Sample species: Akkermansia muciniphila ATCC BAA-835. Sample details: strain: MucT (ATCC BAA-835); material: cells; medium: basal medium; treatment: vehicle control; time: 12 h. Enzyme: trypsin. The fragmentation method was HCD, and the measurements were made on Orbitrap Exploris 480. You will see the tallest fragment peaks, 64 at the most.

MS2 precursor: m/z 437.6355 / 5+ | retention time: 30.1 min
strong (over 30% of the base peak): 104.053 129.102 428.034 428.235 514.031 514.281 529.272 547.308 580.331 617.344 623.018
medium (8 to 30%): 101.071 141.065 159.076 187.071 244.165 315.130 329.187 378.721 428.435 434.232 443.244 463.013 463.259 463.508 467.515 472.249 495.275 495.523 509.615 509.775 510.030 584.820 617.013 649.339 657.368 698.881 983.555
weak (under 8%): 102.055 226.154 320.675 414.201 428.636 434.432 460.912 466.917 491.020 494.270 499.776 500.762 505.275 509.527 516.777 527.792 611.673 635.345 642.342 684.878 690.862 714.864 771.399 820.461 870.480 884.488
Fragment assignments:
- 244.165: y2
- 472.249: y5
- 529.272: y6
- 657.368: y7
- 329.187: y7++
- 378.721: y8++
- 443.244: y9++
- 466.917: y13+++
- 509.615: y14+++
- 820.461: y15++
- 547.308: y15+++
- 580.331: y16+++
- 623.018: y17+++
- 714.864: b12++
- 129.102: y1-H2O
- 226.154: y2-H2O
- 320.675: y7-NH3++
- 690.862: y13-H2O++
- 434.232: precursor-NH3^5
- 315.130: internal GEQ
- 414.201: internal GEQV
- 101.071: imm Q
- 102.055: imm E
- 104.053: imm M
- 434.432: precursor-NH3^5 iso1
Peptide call: MGEQVLKRLEDEVKGGGNPK
Probability: 99%
Molecular formula: C92H158N28O31S
Theoretical neutral mass: 2183.1369 Da
Mass error: +1.9 ppm
Cleavages seen: 11 of 19
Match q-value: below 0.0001
Source protein: Phosphoenolpyruvate carboxykinase [GTP] (pckG, B2URF0)
Location: 151-170
Species: Akkermansia muciniphila
Neutral mass: 2183.141 Da
Order not fixed by the main ion series: M1-E3, R8-D11, G16-N18, P19-K20